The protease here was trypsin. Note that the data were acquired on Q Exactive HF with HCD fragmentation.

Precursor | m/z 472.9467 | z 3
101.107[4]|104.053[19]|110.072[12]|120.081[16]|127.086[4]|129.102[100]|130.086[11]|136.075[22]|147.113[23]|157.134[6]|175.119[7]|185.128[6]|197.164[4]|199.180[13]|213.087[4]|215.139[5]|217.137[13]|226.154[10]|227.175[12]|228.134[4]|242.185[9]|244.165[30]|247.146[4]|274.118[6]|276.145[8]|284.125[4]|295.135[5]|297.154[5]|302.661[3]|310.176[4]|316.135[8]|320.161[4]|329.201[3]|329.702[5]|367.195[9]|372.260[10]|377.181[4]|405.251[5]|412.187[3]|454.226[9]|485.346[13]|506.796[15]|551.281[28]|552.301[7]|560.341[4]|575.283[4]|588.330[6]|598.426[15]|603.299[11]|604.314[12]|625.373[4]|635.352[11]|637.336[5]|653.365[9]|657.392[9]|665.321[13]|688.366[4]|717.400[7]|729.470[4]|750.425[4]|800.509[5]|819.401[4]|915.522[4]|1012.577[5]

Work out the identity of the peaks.
147.113: y(1), 244.165: y(2), 372.260: y(3), 485.346: y(4), 598.426: y(5), 729.470: y(6), 800.509: y(7), 915.522: y(8), 1012.577: y(9), 506.796: y(9)^2, 588.330: y(10)^2, 242.185: b(2), 405.251: b(3), 688.366: b(6), 819.401: b(7), 129.102: y(1)-18, 130.086: y(1)-17, 226.154: y(2)-18, 284.125: PDA internal, 101.107: immonium K, 104.053: immonium M, 136.075: immonium Y

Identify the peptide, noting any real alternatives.
IKYPDAMLLKPK (secure, 99%)
Another precursor seems to contribute: KIYFTVNPSGYK [z=3] - 310.176: y(2), 367.195: y(3), 454.226: y(4), 551.281: y(5), 653.365: b(5), 665.321: y(6)